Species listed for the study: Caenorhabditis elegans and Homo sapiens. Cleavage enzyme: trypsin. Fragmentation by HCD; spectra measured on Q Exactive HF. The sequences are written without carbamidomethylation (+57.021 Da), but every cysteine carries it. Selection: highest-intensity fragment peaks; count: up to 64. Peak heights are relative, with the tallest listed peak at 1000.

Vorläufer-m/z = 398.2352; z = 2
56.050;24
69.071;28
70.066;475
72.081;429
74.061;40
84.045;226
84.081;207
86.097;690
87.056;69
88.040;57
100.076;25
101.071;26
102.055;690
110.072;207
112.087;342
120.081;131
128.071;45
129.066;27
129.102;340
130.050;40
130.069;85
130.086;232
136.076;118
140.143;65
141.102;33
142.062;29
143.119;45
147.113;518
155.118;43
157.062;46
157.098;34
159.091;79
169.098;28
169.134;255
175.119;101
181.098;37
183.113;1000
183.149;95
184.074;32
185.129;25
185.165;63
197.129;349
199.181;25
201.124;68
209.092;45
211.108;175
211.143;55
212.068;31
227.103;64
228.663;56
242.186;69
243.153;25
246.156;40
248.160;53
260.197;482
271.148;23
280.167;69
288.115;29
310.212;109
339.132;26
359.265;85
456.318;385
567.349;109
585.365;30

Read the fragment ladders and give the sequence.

Taking the precursor at m/z 398.2352 with its charge of 2+, we get a neutral mass of 794.456 Da.

Take water plus a proton (19.018) as the start and read the y series from the C-terminus:
y1 147.113: +128.095 = K
y2 260.197: +113.084 = L/I
y3 359.265: +99.068 = V
y4 456.318: +97.053 = P
y5 585.365: +129.047 = E
The whole peptide (MH+) lies 210.10 above the last y ion, matching a gap of unknown composition

So far the sequence reads [gap 210.10]EPVLK, with masses in place of the unread parts. Read L as L or I.

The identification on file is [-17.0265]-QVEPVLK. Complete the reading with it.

210.10 = [-17.0265]-QV (calculated 210.100)
Peptide mass: 794.454 Da (calculated).

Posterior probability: 99%
Fragment ions: 70.066 (imm. P), 72.081 (imm. V), 84.045 (a1), 84.081 (imm. K-NH3), 86.097 (imm. L/I), 101.071 (imm. Q), 102.055 (imm. E), 129.102 (y1-H2O), 130.086 (y1-NH3), 147.113 (y1), 169.134 (int PV-CO), 183.113 (a2), 197.129 (int PV), 209.092 (int EP-H2O), 211.108 (b2), 227.103 (int EP), 228.663 (y4²⁺), 242.186 (y2-H2O), 260.197 (y2), 310.212 (int PVL), 359.265 (y3), 456.318 (y4), 567.349 (y5-H2O), 585.365 (y5)